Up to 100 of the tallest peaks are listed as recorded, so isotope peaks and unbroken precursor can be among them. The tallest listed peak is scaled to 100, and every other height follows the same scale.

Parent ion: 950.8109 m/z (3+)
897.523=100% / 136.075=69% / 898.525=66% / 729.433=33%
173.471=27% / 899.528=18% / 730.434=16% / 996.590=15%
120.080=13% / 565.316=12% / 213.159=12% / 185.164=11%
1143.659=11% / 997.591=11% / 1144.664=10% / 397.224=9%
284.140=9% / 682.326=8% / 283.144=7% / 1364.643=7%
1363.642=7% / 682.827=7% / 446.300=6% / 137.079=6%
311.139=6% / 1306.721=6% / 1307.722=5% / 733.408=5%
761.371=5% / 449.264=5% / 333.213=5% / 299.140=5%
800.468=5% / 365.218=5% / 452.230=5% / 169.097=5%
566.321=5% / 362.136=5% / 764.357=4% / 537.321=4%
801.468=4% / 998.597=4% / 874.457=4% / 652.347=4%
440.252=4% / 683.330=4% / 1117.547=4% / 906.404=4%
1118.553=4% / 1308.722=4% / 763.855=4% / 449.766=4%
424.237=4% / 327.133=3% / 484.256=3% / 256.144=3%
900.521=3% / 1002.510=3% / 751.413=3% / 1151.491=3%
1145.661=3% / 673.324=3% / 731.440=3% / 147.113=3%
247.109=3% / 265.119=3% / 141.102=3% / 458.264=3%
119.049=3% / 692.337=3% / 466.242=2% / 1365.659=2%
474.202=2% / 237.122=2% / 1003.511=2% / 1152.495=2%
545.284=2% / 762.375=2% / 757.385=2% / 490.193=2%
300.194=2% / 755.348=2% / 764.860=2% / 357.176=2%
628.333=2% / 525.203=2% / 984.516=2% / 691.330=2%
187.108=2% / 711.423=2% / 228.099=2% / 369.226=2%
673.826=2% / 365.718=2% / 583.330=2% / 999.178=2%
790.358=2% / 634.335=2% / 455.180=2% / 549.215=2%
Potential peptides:
1. IVSSASTDLQDYTYYFVPAPWLSVK (99%)
Formula: C135H196N28O40 | Theoretical neutral mass: 2849.4164 Da | Backbone bonds with an ion: 17 of 24 | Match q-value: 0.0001 | Taxon: Homo sapiens | Measured neutral mass: 2849.411 Da | Order not shown by the fragments: I1-V2, S4-A5, T7-D8, Y12-Y14, P20-W21, S23-V24
Annotation: 120.08 immonium F, 136.08 immonium Y, 137.08 immonium Y isotope, 141.10 int PA-CO, 147.11 y1, 169.10 int PA, 185.16 a2, 187.11 int VS, 213.16 b2, 237.12 int YT-CO, 247.11 int YT-H2O, 256.14 int PW-CO, 265.12 int YT, 283.14 int YF-CO, 284.14 int PW, 299.14 int YY-CO, 300.19 b3, 311.14 int YF, 327.13 int YY, 333.21 y3, 357.18 int DLQ, 365.22 y6++, 365.72 y6++ isotope, 397.22 int PWL, 440.25 b5-H2O, 446.30 y4, 449.26 y8++, 449.77 y8++ isotope, 452.23 int PAPW, 458.26 b5, 474.20 int YYF, 484.26 int PWLS, 545.28 b6, 565.32 int PAPWL, 566.32 int PAPWL isotope, 628.33 b7-H2O, 652.35 int PAPWLS, 711.42 y6-H2O, 729.43 y6, 730.43 y6 isotope, 731.44 y6 2nd isotope, 761.37 b8, 762.38 b8 isotope, 800.47 y7, 801.47 y7 isotope, 874.46 b9, 897.52 y8, 898.53 y8 isotope, 899.53 y8 2nd isotope, 984.52 b10-H2O, 996.59 y9, 997.59 y9 isotope, 998.60 y9 2nd isotope, 1002.51 b10, 1003.51 b10 isotope, 1117.55 b11, 1118.55 b11 isotope, 1143.66 y10, 1144.66 y10 isotope, 1145.66 y10 2nd isotope, 1306.72 y11, 1307.72 y11 isotope, 1308.72 y11 2nd isotope, 1363.64 b13-H2O, 1364.64 b13-NH3, 1365.66 b13-NH3 isotope

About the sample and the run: The material is from Homo sapiens. Experimental condition: material: immortalized podocytes, streptavidin pulldown. Proteolysis was carried out with trypsin. Measurements were performed with Orbitrap Fusion as the instrument.